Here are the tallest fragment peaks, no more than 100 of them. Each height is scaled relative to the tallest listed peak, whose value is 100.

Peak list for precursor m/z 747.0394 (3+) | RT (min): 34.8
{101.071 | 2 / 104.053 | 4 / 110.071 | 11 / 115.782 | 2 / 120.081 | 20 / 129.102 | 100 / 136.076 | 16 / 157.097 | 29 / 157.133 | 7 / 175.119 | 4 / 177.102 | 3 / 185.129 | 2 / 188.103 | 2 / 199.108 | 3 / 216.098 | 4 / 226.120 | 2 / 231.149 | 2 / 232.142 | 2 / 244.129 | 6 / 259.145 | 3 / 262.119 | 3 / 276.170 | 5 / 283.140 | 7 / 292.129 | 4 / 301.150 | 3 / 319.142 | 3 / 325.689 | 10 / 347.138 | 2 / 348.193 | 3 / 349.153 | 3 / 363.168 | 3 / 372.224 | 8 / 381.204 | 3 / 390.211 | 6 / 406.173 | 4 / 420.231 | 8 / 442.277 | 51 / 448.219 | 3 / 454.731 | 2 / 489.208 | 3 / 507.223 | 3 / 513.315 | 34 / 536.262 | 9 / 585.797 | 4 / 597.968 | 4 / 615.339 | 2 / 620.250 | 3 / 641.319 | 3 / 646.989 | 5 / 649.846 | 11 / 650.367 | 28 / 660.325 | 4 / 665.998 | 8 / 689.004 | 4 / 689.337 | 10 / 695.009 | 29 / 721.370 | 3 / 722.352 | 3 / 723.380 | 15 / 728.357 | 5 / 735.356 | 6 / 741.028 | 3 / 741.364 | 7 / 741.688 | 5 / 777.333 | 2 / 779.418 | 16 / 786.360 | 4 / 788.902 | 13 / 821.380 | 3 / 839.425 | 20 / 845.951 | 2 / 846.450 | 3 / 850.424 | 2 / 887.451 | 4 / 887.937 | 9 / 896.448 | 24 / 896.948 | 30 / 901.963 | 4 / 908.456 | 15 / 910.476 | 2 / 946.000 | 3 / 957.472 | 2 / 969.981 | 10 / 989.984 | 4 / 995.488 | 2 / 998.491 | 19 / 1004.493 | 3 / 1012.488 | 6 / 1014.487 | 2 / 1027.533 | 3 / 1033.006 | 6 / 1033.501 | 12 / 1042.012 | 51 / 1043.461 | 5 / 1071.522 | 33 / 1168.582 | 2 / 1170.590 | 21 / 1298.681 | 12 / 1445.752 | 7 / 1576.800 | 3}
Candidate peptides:
- GVSGFNTMFKVYEEHAPLGR 99%
Modifications: none | Chemical formula: C101H151N27O29S | Theoretical neutral mass: 2238.0892 Da | Intensity explained: 83% | Protein: Enoyl-[acyl-carrier-protein] reductase [NADH] (Amuc_1642, B2UM18) | Order taken from the database: G1-V2, P17-L18
Peak assignments: 104.053 = immonium M; 110.071 = immonium H; 120.081 = immonium F; 129.102 = a_2; 136.076 = immonium Y; 157.097 = b_2; 175.119 = y_1; 188.103 = int. NT-CO; 216.098 = int. NT; 226.120 = b_3-H2O; 232.142 = y_2; 244.129 = b_3; 262.119 = int. FN; 276.170 = int. FK; 283.140 = b_4-H2O; 292.129 = int. SGF; 301.150 = b_4; 319.142 = int. GFN; 325.689 = y_6²⁺; 347.138 = int. NTM; 363.168 = int. FNT; 381.204 = y_7-H2O²⁺; 390.211 = y_7²⁺; 406.173 = int. SGFN; 442.277 = y_4; 448.219 = b_5; 454.731 = y_8²⁺; 513.315 = y_5; 536.262 = y_9²⁺; 585.797 = y_10²⁺; 649.846 = y_11²⁺; 650.367 = y_6; 665.998 = y_17³⁺; 695.009 = y_18³⁺; 723.380 = y_12²⁺; 741.028 = p-H2O³⁺; 741.364 = p-NH3³⁺; 779.418 = y_7; 786.360 = b_14-H2O²⁺; 788.902 = y_13²⁺; 839.425 = y_14²⁺; 887.937 = y_15-NH3²⁺; 896.448 = y_15²⁺; 896.948 = y_15²⁺+i; 908.456 = y_8; 969.981 = y_16²⁺; 989.984 = y_17-NH3²⁺; 995.488 = b_18-H2O²⁺; 998.491 = y_17²⁺; 1004.493 = b_18²⁺; 1033.501 = y_18-NH3²⁺; 1042.012 = y_18²⁺; 1071.522 = y_9; 1168.582 = b_11; 1170.590 = y_10; 1298.681 = y_11; 1445.752 = y_12; 1576.800 = y_13

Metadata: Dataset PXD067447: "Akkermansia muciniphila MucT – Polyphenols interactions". The material is from Akkermansia muciniphila ATCC BAA-835. Sample conditions: strain: MucT (ATCC BAA-835); material: cells; medium: basal medium; treatment: vehicle control; time: 21 h. Protease for the digest: trypsin. The peptide ions were fragmented by HCD; the mass spectrometer was Orbitrap Exploris 480.